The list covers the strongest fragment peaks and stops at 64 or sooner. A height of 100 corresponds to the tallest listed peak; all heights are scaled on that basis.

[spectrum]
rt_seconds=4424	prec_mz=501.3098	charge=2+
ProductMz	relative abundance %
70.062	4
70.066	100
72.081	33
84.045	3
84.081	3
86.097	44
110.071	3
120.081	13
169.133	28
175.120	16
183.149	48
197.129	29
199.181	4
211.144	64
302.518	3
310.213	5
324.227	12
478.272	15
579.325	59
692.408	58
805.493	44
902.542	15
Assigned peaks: imm(P) = 70.07, imm(V) = 72.08, imm(L/I) = 86.10, imm(F) = 120.08, a2 = 169.13, y1 = 175.12, int. PL-28 = 183.15, b2 = 197.13, int. PL = 211.14, b3 = 310.21, int. PLI = 324.23, y4 = 478.27, y5 = 579.33, y6 = 692.41, y7 = 805.49, y8 = 902.54
Best candidate: VPLITGVFR
Probability correct: 0.99
Chemical formula: C48H80N12O11 | Monoisotopic mass: 1000.6070 Da | Error: -1.9 ppm | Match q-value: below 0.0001 | Order not shown by the fragments: G6-F8

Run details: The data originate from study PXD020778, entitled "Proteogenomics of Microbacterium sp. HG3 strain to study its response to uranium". The sample derives from Microbacterium sp. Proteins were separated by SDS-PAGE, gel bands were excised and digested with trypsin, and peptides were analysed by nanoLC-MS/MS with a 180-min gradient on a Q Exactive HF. Sample conditions: strain: HG3. Proteins were cut into peptides with trypsin. For these measurements the instrument was Q Exactive HF.